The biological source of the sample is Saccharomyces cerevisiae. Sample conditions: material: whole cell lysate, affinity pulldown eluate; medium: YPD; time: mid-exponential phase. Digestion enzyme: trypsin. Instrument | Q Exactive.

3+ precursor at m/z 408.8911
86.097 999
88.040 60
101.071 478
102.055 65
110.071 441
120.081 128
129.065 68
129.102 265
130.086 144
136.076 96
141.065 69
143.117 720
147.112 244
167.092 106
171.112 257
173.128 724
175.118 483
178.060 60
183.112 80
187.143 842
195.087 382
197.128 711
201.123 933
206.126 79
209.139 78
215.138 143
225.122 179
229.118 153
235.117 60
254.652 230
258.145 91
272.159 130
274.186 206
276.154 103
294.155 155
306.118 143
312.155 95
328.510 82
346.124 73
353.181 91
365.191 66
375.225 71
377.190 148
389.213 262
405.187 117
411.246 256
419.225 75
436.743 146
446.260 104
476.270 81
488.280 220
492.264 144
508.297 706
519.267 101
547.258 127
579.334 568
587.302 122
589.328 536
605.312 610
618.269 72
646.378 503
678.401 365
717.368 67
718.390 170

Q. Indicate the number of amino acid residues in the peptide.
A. The peptide has 11 residues.

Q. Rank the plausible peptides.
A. [-17.0265]-QLQGHVAPHVR - 99%

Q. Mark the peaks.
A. [(86.097, "immonium L/I"), (101.071, "immonium Q"), (110.071, "immonium H"), (175.118, "y1"), (197.128, "a2"), (206.126, "y3²⁺"), (225.122, "b2"), (254.652, "y4²⁺"), (274.186, "y2"), (294.155, "int. GHV"), (353.181, "b3"), (365.191, "int. GHVA"), (411.246, "y3"), (436.743, "y8²⁺"), (492.264, "y9-NH3²⁺"), (508.297, "y4"), (519.267, "a5"), (547.258, "b5"), (579.334, "y5"), (678.401, "y6"), (717.368, "b7")]

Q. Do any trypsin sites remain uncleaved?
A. It has none.

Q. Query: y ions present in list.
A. y1, y2, y3, y4, y5, y6 and y8.

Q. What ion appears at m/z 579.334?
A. Ion: y5. m/z: 579.334. Corresponds to the last 5 residues (APHVR), charge 1+.